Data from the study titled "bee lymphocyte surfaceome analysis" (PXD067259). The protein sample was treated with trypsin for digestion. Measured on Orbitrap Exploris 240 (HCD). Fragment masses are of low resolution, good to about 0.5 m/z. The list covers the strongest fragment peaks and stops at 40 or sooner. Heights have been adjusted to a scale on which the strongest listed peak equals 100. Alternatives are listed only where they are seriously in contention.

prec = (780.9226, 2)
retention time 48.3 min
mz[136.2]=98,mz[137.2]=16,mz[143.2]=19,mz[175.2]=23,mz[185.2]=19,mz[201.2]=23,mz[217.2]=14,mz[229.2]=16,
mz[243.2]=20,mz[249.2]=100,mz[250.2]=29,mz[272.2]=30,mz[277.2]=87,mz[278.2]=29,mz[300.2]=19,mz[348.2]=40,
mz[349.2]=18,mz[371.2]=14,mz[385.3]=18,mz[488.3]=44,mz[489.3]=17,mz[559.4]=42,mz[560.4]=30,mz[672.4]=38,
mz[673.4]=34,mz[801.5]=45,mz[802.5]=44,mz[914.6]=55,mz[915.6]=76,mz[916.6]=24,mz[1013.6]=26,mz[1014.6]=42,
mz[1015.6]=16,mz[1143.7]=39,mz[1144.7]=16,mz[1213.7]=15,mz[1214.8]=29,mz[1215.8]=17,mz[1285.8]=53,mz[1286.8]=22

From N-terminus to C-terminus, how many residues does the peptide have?
Residue count: 15.

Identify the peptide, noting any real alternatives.
YLAAEVLELAGNAAR, near certain, 99%

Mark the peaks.
175.2 → y1 +R
488.3 → y5
559.4 → y6 +A
672.4 → y7 +L
801.5 → y8 +E
914.6 → y9 +L
1013.6 → y10 +V
1213.7 → y12 +AE
277.2 → b2 +YL
348.2 → b3 +A
229.2 → y2-NH3
300.2 → y3-NH3
249.2 → a2
489.3 → y5 isotope

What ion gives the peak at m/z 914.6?
The ion y9 gives the peak at m/z 914.6; it corresponds to the last 9 residues (LELAGNAAR), charge 1+.

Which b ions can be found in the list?
b2 and b3.